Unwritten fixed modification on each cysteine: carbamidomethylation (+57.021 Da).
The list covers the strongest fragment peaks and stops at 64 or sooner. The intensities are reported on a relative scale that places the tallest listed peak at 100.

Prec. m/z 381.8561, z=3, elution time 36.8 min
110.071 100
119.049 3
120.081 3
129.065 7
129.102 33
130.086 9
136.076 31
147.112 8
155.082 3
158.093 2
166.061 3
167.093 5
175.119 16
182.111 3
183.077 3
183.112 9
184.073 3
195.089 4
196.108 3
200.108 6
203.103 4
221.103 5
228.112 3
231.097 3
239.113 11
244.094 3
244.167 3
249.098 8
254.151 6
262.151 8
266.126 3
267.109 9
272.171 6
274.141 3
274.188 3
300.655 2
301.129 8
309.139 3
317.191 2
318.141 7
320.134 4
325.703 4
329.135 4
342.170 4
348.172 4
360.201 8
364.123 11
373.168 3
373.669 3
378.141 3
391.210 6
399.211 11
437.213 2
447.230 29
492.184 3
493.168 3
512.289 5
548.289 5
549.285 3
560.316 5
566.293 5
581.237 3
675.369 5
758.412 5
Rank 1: THTEYLHSR
Probability: 80%
Precursor neutral mass: 1142.546 Da
Marked peaks: 110.071 (imm(H)) | 136.076 (imm(Y)) | 158.093 (y1-NH3) | 175.119 (y1) | 200.108 (y3²⁺) | 203.103 (internal TE-CO) | 221.103 (b2-H2O) | 231.097 (internal TE) | 239.113 (b2) | 262.151 (y2) | 348.172 (y8³⁺) | 399.211 (y3) | 512.289 (y4)
Further peaks fit a co-eluting peptide: QQKPTLSGQR [z=3] - 360.201 (y3) | 447.230 (y4) | 560.316 (y5) | 758.412 (y7)

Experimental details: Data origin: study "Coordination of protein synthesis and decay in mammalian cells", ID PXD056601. organism=Mus musculus. FASP digestion (TCEP reduction, iodoacetamide alkylation, trypsin/LysC), C18 StageTip desalting; nanoLC on 50 cm C18 column, 150 min gradient, Orbitrap Exploris 480, data-dependent HCD acquisition, label-free quantification. Peptides were generated by digestion with trypsin. Instrument used: Orbitrap Exploris 480. Fragmentation used: HCD.